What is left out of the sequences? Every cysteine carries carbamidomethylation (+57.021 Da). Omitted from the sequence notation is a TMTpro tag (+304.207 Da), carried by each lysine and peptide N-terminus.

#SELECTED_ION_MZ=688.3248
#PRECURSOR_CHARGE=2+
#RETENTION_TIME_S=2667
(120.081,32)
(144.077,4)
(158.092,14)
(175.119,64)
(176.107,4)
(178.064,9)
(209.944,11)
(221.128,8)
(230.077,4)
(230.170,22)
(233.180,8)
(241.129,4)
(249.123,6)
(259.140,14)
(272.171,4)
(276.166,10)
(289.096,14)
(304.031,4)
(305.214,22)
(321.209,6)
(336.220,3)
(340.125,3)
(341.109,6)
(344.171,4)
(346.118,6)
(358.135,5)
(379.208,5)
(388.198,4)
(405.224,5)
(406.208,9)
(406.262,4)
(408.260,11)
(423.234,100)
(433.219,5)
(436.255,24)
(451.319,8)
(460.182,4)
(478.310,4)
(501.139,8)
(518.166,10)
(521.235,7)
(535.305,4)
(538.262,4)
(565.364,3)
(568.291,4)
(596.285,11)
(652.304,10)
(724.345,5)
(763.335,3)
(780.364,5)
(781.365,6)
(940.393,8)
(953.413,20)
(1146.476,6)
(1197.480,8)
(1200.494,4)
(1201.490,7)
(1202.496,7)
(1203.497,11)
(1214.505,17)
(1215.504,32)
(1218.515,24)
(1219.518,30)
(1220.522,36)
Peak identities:
imm(F) 120.081
y1-NH3 158.092
y1 175.119
int FT-CO 221.128
int GGD 230.077
int FT 249.123
y2-NH3 259.140
y2 276.166
int CQ 289.096
cleaved tag 305.214
int CQG 346.118
int QGGD 358.135
y3-H2O 405.224
y3-NH3 406.208
a1 408.260
y3 423.234
b1 436.255
y4-NH3 521.235
y4 538.262
a2 568.291
b2 596.285
y6 652.304
b3 724.345
y7-NH3 763.335
y7 780.364
b4 781.365
y8 940.393
b6 953.413
Assignment: MCQGGDFTR (99%)
Theoretical neutral mass: 1374.6345 Da
Bond coverage: 8 of 8
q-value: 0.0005
Observed mass: 1374.635 Da
Stretches of unproven order: none

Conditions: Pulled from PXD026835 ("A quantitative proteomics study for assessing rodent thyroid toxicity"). The origin of the sample is Rattus norvegicus. The digesting enzyme was trypsin. Measured on Q Exactive HF (HCD).